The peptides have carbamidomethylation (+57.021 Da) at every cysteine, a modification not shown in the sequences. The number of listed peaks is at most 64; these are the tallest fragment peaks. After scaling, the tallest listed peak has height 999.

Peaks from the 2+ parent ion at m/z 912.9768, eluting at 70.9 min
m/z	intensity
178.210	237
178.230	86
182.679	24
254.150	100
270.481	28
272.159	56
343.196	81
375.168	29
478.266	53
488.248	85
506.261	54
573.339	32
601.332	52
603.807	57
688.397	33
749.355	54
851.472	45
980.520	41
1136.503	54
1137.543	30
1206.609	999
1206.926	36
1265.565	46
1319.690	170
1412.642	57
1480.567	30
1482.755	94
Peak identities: 851.472 (y6), 980.520 (y7 +E), 1206.609 (y9 +PE), 603.807 (y9(2+)), 1319.690 (y10 +L), 1482.755 (y11 +Y), 272.159 (b3 +GTL), 343.196 (b4 +A), 506.261 (b5 +Y), 1137.543 (b10), 254.150 (b3-18), 488.248 (b5-18), 601.332 (b6-18), 478.266 (a5)
Match: GTLAYLPEEYIK(+114.04)TGR
Estimated confidence: 0.99
Could also be: nothing close
Mods: a diglycine remnant of ubiquitin on K12; Formula: C82H129N21O26; Monoisotopic mass: 1823.9418 Da; Precursor error: -1.5 ppm; Share of listed intensity explained: 72%

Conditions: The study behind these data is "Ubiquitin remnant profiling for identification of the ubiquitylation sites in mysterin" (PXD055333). Species sampled: Homo sapiens. Sample conditions: strain: HEK293T; material: cells; genotype: mysterin RZ finger mutant (H4509A) overexpression; extract: K-ε-GG ubiquitin remnant peptide enrichment. For digestion, trypsin was used. Fragmentation: HCD; instrument: Orbitrap Fusion Lumos.